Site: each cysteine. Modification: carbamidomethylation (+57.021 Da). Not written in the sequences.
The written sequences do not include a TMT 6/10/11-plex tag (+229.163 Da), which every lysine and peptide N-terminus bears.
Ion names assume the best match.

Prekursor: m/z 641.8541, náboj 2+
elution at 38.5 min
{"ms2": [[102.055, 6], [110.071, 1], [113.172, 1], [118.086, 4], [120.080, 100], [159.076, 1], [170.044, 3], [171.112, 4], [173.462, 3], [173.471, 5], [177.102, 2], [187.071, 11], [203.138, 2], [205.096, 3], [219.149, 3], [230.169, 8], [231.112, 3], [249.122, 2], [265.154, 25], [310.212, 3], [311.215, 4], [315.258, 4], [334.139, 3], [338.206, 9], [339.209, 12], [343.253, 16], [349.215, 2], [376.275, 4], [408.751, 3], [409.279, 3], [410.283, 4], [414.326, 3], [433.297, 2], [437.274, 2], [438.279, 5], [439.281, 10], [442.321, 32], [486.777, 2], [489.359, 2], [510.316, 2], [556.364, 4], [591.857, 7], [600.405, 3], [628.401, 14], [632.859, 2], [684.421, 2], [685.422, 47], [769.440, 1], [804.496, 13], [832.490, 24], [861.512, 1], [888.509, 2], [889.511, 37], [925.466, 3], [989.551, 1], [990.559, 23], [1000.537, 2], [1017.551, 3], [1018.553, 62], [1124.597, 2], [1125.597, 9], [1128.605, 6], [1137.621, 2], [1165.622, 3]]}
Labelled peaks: 102.06 -> E immonium, 118.09 -> y1, 120.08 -> F immonium, 159.08 -> int GE-CO, 177.10 -> int GF-CO, 187.07 -> int GE, 205.10 -> int GF, 230.17 -> intact tag, 265.15 -> y2, 315.26 -> a1, 334.14 -> int FGE, 343.25 -> b1, 414.33 -> a2, 442.32 -> b2, 600.41 -> a3, 628.40 -> b3, 685.42 -> b4, 804.50 -> a5, 832.49 -> b5, 861.51 -> a6, 889.51 -> b6, 990.56 -> a7, 1000.54 -> b7-H2O, 1018.55 -> b7, 1137.62 -> a8, 1165.62 -> b8
Match: LVWGFGEFV
Confidence in the match: 0.99
Mods: only the fixed ones
Bond coverage: 8 of 8
Protein match: Lysophospholipase (CTHT_0032470, G0S571)
Organism: Chaetomium thermophilum

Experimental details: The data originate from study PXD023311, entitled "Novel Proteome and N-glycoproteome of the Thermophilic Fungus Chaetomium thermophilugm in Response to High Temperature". Sampled organism(s): Thermochaetoides thermophila. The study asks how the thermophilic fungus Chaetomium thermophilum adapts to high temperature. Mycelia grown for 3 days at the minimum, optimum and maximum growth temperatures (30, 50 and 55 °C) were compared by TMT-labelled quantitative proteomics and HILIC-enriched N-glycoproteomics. Proteins were cut into peptides with trypsin. Mass spectrometer: Q Exactive Plus. Fragmentation method: HCD.